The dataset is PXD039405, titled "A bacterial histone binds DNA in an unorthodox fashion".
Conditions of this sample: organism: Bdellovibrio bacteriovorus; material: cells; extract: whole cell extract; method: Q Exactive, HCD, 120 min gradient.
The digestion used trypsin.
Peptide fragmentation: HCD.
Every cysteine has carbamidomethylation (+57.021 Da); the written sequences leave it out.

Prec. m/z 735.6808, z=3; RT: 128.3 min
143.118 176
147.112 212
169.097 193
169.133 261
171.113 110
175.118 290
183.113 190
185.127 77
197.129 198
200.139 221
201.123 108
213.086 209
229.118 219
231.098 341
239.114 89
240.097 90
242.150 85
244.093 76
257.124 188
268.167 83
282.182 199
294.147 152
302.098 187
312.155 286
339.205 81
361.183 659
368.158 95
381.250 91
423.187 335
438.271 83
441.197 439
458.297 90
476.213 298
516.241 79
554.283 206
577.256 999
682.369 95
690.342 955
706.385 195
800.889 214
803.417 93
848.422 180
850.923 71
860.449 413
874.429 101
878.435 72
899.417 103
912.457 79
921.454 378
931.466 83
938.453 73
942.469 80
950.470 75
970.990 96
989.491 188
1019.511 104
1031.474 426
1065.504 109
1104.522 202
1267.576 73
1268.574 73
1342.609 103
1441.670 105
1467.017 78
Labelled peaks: 577.26 [y5], 690.34 [y6], 361.18 [y3], 441.20 [b4], 860.45 [y8], 231.10 [int TE], 423.19 [b4-H2O], 476.21 [y4], 175.12 [y1], 312.16 [b3], 213.09 [int TE-H2O], 554.28 [b5], 1104.52 [y10], 183.11 [a2], 257.12 [int QQ], 989.49 [y9], 302.10 [int DEG], 143.12 [int GL-CO], 294.15 [b3-H2O], 171.11 [int GL], 201.12 [int VT], 803.42 [y7], 242.15 [int IQ], 1267.58 [y11], 1268.57 [y11 13C], 938.45 [b8]
Likeliest peptide: (pyro)-QVTEIQQQYDEGLITDGER 0.99
Modified residues: cyclisation to pyroglutamate on the N-terminus
Precursor error: -1.2 ppm
Share of listed intensity explained: 59%
Bond coverage: 13 of 18
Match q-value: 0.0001
Neutral mass: 2204.021 Da
Order not fixed by the main ion series: Q1-T3, G17-E18